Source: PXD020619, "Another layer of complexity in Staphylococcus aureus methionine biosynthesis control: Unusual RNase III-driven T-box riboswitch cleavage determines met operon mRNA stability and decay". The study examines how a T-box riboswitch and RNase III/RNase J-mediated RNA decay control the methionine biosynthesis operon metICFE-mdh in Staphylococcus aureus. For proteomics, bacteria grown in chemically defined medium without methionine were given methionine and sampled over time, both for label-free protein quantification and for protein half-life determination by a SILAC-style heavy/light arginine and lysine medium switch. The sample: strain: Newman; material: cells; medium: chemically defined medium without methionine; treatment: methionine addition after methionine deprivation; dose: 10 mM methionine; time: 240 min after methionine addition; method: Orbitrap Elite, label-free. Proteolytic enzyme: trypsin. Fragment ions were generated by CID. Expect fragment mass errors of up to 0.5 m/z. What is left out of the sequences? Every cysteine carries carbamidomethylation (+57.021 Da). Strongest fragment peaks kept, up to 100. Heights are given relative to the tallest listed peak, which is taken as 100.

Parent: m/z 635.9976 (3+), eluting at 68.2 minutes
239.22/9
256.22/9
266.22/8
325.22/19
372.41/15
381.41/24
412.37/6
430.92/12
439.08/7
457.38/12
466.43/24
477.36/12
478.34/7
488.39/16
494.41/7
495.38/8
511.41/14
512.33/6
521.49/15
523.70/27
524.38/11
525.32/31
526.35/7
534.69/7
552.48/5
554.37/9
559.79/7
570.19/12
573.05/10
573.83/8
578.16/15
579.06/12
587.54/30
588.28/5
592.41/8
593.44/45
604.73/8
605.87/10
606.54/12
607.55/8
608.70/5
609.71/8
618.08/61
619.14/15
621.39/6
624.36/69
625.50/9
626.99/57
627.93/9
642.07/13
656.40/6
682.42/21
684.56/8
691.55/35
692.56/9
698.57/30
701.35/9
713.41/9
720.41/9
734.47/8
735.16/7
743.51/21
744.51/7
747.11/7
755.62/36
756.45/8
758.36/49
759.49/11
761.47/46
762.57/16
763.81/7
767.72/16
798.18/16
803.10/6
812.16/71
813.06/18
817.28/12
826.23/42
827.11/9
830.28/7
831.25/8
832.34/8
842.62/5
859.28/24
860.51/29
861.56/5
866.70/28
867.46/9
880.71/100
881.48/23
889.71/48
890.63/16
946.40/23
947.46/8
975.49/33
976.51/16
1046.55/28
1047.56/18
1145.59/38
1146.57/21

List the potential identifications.
VRPGDMGFDAVHLNLHK
Certainty: very high
Runners-up: none close

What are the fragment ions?
239.22 b2-NH3; 256.22 b2; 266.22 y2-H2O; 325.22 a3; 381.41 y6 2+; 430.92 b8 2+ or y7 2+; 466.43 y8 2+; 488.39 b9 2+; 494.41 y4-NH3; 511.41 y4; 512.33 y4 13C; 523.70 b10 2+ or y9 2+; 525.32 b5; 526.35 b5 13C; 624.36 y5; 625.50 y5 13C; 642.07 b12 2+; 656.40 b6; 691.55 y12 2+; 698.57 b13 2+; 713.41 b7; 743.51 y6-H2O; 755.62 b14 2+; 761.47 y6; 762.57 y6 13C; 803.10 b15-H2O 2+; 812.16 b15 2+; 826.23 y15 2+; 860.51 y7; 861.56 y7 13C; 880.71 b16 2+; 975.49 b9; 976.51 b9 13C; 1046.55 b10 or y9; 1145.59 b11; 1146.57 b11 13C

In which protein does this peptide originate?
Probable glycine dehydrogenase (decarboxylating) subunit 2 (gcvPB, A6QH79), residues 257 to 273.

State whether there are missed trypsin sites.
No missed sites.